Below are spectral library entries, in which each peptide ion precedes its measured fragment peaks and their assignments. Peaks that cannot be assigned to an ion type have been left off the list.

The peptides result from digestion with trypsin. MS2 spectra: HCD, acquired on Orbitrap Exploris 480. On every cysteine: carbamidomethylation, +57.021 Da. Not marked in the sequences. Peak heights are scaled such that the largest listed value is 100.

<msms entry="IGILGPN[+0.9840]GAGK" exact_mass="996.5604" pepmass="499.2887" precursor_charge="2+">
<peakList>
  <ion mz="884.486" intensity="30" ann="y10"/>
  <ion mz="714.380" intensity="61" ann="y8"/>
  <ion mz="601.294" intensity="84" ann="y7"/>
  <ion mz="544.269" intensity="28" ann="y6"/>
  <ion mz="447.222" intensity="16" ann="y5"/>
  <ion mz="332.193" intensity="16" ann="y4"/>
  <ion mz="284.197" intensity="34" ann="b3"/>
  <ion mz="204.135" intensity="10" ann="y2"/>
  <ion mz="171.113" intensity="21" ann="b2"/>
  <ion mz="147.113" intensity="100" ann="y1"/>
  <ion mz="143.118" intensity="11" ann="a2"/>
  <ion mz="130.086" intensity="34" ann="y1-NH3"/>
  <ion mz="129.102" intensity="80" ann="y1-H2O"/>
</peakList>
</msms>
Confidence in the match: 0.98

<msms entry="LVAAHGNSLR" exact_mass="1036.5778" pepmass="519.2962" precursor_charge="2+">
<peakList>
  <ion mz="924.500" intensity="5" ann="y9"/>
  <ion mz="825.432" intensity="100" ann="y8"/>
  <ion mz="808.410" intensity="5" ann="y8-NH3"/>
  <ion mz="754.394" intensity="33" ann="y7"/>
  <ion mz="683.357" intensity="61" ann="y6"/>
  <ion mz="666.330" intensity="2" ann="y6-NH3"/>
  <ion mz="663.356" intensity="2" ann="b7"/>
  <ion mz="549.315" intensity="2" ann="b6"/>
  <ion mz="546.298" intensity="60" ann="y5"/>
  <ion mz="492.291" intensity="7" ann="b5"/>
  <ion mz="489.277" intensity="5" ann="y4"/>
  <ion mz="464.296" intensity="9" ann="a5"/>
  <ion mz="462.753" intensity="18" ann="y9 2+"/>
  <ion mz="413.219" intensity="52" ann="y8 2+"/>
  <ion mz="404.710" intensity="2" ann="y8-NH3 2+"/>
  <ion mz="404.215" intensity="2" ann="y8-H2O 2+"/>
  <ion mz="377.701" intensity="17" ann="y7 2+"/>
  <ion mz="375.232" intensity="3" ann="y3"/>
  <ion mz="355.233" intensity="5" ann="b4"/>
  <ion mz="342.182" intensity="31" ann="y6 2+"/>
  <ion mz="327.238" intensity="3" ann="a4"/>
  <ion mz="288.202" intensity="1" ann="y2"/>
  <ion mz="284.197" intensity="29" ann="b3"/>
  <ion mz="280.140" intensity="5" ann="internal AAH"/>
  <ion mz="242.149" intensity="2" ann="internal VAA"/>
  <ion mz="213.159" intensity="46" ann="b2"/>
  <ion mz="209.103" intensity="4" ann="internal AH"/>
  <ion mz="185.165" intensity="72" ann="a2"/>
  <ion mz="181.108" intensity="2" ann="internal AH-CO"/>
  <ion mz="175.119" intensity="13" ann="y1"/>
  <ion mz="171.112" intensity="3" ann="internal VA"/>
  <ion mz="158.092" intensity="1" ann="y1-NH3"/>
  <ion mz="143.117" intensity="1" ann="internal VA-CO"/>
  <ion mz="143.082" intensity="1" ann="internal AA"/>
  <ion mz="115.087" intensity="2" ann="internal AA-CO"/>
  <ion mz="110.071" intensity="15" ann="imm(H)"/>
</peakList>
</msms>
Confidence in the match: 0.99